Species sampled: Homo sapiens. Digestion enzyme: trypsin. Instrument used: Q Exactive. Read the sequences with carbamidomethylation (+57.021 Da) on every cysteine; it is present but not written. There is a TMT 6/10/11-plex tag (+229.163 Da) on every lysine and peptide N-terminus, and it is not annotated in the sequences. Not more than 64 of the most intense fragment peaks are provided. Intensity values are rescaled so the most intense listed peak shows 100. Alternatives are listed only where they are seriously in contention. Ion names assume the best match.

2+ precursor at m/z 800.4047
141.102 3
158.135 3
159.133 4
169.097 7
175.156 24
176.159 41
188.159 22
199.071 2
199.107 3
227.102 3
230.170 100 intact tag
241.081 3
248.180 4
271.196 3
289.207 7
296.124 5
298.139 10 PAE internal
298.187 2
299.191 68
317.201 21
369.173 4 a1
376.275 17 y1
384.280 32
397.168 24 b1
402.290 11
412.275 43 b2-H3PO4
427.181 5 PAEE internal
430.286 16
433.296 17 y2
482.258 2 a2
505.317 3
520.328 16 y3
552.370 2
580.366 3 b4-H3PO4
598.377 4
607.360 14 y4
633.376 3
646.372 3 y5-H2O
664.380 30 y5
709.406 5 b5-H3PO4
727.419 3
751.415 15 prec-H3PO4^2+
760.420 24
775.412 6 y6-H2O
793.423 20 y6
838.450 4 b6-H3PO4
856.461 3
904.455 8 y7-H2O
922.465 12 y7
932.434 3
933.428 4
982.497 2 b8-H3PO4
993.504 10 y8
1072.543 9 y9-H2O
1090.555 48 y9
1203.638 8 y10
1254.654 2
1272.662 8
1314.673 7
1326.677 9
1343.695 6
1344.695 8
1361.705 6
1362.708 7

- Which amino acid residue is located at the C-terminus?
  Lysine, written K.

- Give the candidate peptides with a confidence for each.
  S(+79.97)LPAEEGSSGK
How sure: almost certain

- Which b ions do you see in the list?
  b1.